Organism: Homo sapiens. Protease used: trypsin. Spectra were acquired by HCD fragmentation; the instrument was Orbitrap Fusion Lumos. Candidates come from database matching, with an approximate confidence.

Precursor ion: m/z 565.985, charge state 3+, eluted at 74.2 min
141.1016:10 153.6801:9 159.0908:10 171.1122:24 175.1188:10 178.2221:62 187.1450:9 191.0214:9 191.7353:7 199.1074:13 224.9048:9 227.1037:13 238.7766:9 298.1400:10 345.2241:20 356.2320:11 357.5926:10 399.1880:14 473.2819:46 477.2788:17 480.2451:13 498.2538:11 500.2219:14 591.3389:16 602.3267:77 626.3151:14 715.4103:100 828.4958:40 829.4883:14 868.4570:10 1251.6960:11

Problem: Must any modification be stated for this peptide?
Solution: Yes. What should be reported: a diglycine remnant of ubiquitin on K7.

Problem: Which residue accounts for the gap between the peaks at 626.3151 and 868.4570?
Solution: The separation is 242.1419, consistent with lysine (K) with a diglycine remnant of ubiquitin at residue mass 242.1379.

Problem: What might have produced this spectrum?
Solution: TPEAVQK[+114.0429]LLEQGLR
Estimated confidence: 99%

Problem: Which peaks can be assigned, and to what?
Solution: a2 at 171.1122; y1 at 175.1188; b2 at 199.1074; int(PE) at 227.1037; int(PEA) at 298.1400; y3 at 345.2241; int(K[+114.0429]L) at 356.2320; b4 at 399.1880; y4 at 473.2819; b5-H2O at 480.2451; b5 at 498.2538; y9-NH3^2 at 591.3389; y5 at 602.3267; b6 at 626.3151; y6 at 715.4103; y7 at 828.4958; b7 at 868.4570

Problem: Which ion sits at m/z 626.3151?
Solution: m/z 626.3151, ion b6, the first 6 residues (TPEAVQ), charge 1+.